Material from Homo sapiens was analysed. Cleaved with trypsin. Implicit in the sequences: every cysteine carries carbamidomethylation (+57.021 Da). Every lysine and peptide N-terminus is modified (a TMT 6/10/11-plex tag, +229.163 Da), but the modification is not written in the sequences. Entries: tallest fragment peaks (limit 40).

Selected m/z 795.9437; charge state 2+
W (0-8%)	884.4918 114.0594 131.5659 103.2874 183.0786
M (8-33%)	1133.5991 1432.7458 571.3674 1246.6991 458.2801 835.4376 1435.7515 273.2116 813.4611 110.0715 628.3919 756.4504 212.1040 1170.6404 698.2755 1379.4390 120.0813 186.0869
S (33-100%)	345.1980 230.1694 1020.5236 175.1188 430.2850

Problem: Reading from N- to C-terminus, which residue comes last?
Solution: R (arginine).

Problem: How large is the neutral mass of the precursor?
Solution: 1589.873 Da, which is the difference m/z − 1.00728 multiplied by 2.

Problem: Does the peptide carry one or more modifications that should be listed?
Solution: Modifications to report: none.

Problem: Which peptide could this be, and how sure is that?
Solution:
1. DILGQGATANVFR, 99%

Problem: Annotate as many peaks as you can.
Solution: F immonium (120.08) | y1 (175.12) | GQ internal (186.09) | tag ion (230.17) | b1 (345.20) | a2 (430.29) | b2 (458.28) | b3 (571.37) | b4 (628.39) | b5 (756.45) | b6 (813.46) | y8 (835.44) | b7 (884.49) | y10 (1020.52) | y11 (1133.60) | b10 (1170.64) | y12 (1246.70)